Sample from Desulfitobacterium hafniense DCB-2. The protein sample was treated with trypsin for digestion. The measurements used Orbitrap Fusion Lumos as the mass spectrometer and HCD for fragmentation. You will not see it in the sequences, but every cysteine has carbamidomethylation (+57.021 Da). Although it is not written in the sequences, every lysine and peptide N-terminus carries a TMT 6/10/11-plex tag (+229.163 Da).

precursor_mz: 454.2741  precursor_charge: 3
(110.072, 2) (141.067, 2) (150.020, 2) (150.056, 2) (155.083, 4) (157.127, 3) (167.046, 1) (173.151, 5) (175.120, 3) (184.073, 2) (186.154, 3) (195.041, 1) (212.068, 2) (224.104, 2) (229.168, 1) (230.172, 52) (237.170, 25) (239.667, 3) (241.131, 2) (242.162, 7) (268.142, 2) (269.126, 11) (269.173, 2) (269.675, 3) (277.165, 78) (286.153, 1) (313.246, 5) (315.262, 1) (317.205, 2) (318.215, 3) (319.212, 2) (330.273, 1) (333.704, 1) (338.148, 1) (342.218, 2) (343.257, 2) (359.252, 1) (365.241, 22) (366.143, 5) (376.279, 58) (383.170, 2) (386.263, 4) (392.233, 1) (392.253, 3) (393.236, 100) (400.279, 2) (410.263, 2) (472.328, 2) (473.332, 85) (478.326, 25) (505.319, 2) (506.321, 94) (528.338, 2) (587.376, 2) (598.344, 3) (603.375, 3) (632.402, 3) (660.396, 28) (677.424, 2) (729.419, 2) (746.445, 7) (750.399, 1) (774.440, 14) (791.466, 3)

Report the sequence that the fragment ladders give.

Given a precursor m/z of 454.2741 and a charge of 3+, the neutral mass equals 1359.800 Da.

y series, read from the C-terminus, beginning at water plus a proton (19.018):
y1 376.279: +357.261 = K(+229.16)
y2 473.332: +97.053 = P
y3 587.376: +114.044 = N
Last y ion to MH+: 773.43 = an unread stretch

Starting from a proton (1.007), the b series reads from the N-terminus:
b1 393.236: +392.229 = Y with the terminal +229.16
b2 506.321: +113.085 = L/I
b3 603.375: +97.054 = P
b4 660.396: +57.021 = G
b5 774.440: +114.044 = N
Whole peptide (MH+, less water) minus the last b ion: 568.36 = an unread stretch

YIPGNNPK, calculated mass 1359.792 Da, is the peptide that was matched. The mass differences alone cannot distinguish L from I.

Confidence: 99%
Ions assigned: 393.236 b1, 506.321 b2, 473.332 y2, 376.279 y1, 230.172 intact tag, 660.396 b4, 237.170 y2²⁺, 478.326 a2, 365.241 a1, 774.440 b5, 269.126 internal PGN, 746.445 a5, 155.083 internal PG, 603.375 b3, 632.402 a4, 383.170 internal PGNN, 587.376 y3, 359.252 y1-NH3